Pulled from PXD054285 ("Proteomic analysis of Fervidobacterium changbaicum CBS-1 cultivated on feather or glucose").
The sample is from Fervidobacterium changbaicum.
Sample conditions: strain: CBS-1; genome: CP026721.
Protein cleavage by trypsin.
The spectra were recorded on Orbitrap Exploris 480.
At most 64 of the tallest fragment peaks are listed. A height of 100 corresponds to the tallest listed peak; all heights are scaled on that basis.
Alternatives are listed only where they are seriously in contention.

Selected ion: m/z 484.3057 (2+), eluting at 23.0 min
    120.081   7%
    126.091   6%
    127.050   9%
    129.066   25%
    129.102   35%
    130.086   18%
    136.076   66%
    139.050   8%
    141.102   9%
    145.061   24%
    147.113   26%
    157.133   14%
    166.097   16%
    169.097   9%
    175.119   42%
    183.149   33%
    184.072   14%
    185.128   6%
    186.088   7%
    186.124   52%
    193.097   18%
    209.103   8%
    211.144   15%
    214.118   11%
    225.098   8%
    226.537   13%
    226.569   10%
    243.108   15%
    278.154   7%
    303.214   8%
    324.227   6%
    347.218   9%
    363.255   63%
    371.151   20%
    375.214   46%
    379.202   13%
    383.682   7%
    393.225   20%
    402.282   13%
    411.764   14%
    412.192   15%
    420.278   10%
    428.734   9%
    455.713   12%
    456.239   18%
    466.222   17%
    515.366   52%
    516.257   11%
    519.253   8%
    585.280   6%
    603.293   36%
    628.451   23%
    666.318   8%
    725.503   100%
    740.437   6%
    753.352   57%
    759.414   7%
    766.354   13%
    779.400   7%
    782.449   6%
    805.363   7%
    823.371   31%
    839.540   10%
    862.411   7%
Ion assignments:
175.119: y1+ +R
303.214: y2+ +K
402.282: y3+ +V
515.366: y4+ +L
628.451: y5+ +I
725.503: y6+ +P
363.255: y6++
839.540: y7+ +N
420.278: y7++
129.066: b2+ +GA
243.108: b3+ +N
411.764: y7-NH3++
225.098: b3-H2O+
324.227: internal PIL
Assignment: GANPILVKR (confidence 99%)
PTMs: none; Formula: C43H78N14O11; Theoretical neutral mass: 966.5974 Da; Explained intensity: 32%; Cleavages seen: 7 of 8; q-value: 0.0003; From protein: Chaperonin GroEL (groL, A0ABX5QTC8); Protein positions: 109-117; Taxon: Fervidobacterium changbaicum; Measured neutral mass: 966.597 Da